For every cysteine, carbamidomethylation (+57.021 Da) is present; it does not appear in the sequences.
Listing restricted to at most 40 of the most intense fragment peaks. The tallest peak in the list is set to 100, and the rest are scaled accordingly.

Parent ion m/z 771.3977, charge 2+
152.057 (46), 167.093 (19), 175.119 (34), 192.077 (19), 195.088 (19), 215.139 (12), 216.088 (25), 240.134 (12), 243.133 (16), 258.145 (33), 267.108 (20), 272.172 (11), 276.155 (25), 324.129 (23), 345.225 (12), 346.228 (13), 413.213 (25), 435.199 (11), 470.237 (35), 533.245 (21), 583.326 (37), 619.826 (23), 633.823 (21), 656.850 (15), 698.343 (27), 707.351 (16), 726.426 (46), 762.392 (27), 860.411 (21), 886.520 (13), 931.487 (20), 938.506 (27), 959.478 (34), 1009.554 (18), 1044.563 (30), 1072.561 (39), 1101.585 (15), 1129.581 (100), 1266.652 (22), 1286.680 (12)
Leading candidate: FNDRPVMVIGHEK (99%)
Mods: none
Molecular formula: C68H108N20O19S
Calculated monoisotopic mass: 1540.7820 Da
Share of listed intensity explained: 64%
Source protein: Acetyl-coenzyme A carboxylase carboxyl transferase subunit alpha (accA, Q5LME7)
Species: Ruegeria pomeroyi
Measured neutral mass: 1540.781 Da
Order not fixed by the main ion series: F1-R4, P5-M7
Assigned peaks: 1129.581 b10, 1072.561 b9, 583.326 y5, 470.237 y4, 959.478 b8, 258.145 y2-H2O, 1044.563 a9, 762.392 p-H2O++, 698.343 b12++, 276.155 y2, 413.213 y3, 324.129 internal-GHE, 1266.652 b11, 633.823 b11++, 533.245 b4, 860.411 b7, 931.487 a8, 267.108 internal-HE, 167.093 internal-GH-CO, 195.088 internal-GH, 1009.554 y9, 1101.585 a10

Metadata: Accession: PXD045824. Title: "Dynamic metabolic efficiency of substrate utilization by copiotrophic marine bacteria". The study covers Alteromonas macleodii and Ruegeria pomeroyi DSS-3. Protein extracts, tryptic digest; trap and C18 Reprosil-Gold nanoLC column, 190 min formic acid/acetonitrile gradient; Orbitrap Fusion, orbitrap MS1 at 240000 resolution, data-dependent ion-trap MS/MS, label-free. Sample conditions: strain: DSS-3; material: cells; medium: glucose + acetate. Peptides were generated by digestion with trypsin. The mass spectrometer used for acquisition was Orbitrap Fusion.